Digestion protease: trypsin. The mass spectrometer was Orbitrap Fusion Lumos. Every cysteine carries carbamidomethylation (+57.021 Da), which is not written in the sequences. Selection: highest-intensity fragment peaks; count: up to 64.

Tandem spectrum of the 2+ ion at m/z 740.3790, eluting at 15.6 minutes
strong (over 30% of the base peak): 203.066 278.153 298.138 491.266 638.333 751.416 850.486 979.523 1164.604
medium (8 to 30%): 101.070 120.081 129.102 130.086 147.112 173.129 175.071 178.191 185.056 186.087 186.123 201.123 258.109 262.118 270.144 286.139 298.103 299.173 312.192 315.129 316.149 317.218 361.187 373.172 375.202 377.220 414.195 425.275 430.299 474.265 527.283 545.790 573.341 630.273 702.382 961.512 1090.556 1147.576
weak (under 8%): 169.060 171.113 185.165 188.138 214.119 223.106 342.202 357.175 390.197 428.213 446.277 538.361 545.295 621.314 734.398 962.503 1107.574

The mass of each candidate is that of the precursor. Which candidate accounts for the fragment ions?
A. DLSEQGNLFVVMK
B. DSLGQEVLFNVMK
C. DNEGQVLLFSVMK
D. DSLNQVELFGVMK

Option: B; peptide: DSLGQEVLFNVMK. The b and y ion matches total 7 for A, 14 for B, 3 for C and 6 for D.

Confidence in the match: near certain
Fragment matches:
101.070	Imm-Q
120.081	Imm-F
129.102	y1-H2O+
130.086	y1-NH3+
147.112	y1+
171.113	LG internal
173.129	SL-CO internal
175.071	a2+
185.056	b2-H2O+
186.087	GQ internal
186.123	NV-CO internal
201.123	SL internal
203.066	b2+
214.119	NV internal
258.109	QE internal
262.118	FN internal
278.153	y2+
298.138	b3-H2O+
299.173	LGQ internal
315.129	GQE internal
316.149	b3+
342.202	EVL internal
357.175	QEV internal
361.187	FNV internal
373.172	b4+
375.202	LFN internal
377.220	y3+
414.195	GQEV internal
428.213	LGQE internal
491.266	y4+
545.295	y9-H2O++
545.790	y9-NH3++
621.314	y5-NH3+
630.273	b6+
638.333	y5+
734.398	y6-NH3+
751.416	y6+
850.486	y7+
961.512	y8-H2O+
962.503	y8-NH3+
979.523	y8+
1090.556	y9-NH3+
1107.574	y9+
1147.576	y10-NH3+
1164.604	y10+